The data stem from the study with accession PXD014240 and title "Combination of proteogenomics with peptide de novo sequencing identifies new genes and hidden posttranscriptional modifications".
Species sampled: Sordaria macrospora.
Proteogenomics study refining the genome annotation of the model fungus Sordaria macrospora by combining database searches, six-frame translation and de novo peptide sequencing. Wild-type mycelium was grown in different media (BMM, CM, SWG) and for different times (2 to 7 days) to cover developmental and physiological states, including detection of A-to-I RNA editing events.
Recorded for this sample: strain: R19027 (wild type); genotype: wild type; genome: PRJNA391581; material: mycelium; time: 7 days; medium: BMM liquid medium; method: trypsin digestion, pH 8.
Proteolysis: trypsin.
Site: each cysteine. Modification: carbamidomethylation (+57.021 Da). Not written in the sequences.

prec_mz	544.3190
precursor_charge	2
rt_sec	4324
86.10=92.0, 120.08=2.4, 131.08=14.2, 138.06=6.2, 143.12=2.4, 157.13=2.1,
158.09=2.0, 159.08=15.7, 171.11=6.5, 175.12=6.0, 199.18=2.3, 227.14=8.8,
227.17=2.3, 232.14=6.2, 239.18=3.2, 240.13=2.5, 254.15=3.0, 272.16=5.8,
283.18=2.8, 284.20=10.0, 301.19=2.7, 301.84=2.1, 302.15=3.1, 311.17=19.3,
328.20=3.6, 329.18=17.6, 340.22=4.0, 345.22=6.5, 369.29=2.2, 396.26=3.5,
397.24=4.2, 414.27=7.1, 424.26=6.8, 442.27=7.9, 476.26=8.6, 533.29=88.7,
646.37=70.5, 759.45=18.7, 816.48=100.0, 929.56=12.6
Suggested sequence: SAIGLLGMIGR, 99%
Elemental formula: C47H86N14O13S
Mass error: +1.4 ppm
Share of listed intensity explained: 92%
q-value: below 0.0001
Protein: Nudix hydrolase domain-containing protein (SMACR_07688, A0A8S9A2U0)
Organism: Sordaria macrospora
Order not shown by the fragments: S1-A2
Ion assignments:
* 86.10 = imm(L/I)
* 131.08 = a2+
* 143.12 = internal IG-CO
* 158.09 = y1-NH3+
* 159.08 = b2+
* 171.11 = internal IG
* 175.12 = y1+
* 199.18 = internal LL-CO
* 227.17 = internal LL
* 232.14 = y2+
* 254.15 = b3-H2O+
* 272.16 = b3+
* 284.20 = internal IGL
* 301.19 = a4+
* 302.15 = internal LGM
* 311.17 = b4-H2O+
* 328.20 = y3-NH3+
* 329.18 = b4+
* 345.22 = y3+
* 414.27 = a5+
* 424.26 = b5-H2O+
* 442.27 = b5+
* 476.26 = y4+
* 533.29 = y5+
* 646.37 = y6+
* 759.45 = y7+
* 816.48 = y8+
* 929.56 = y9+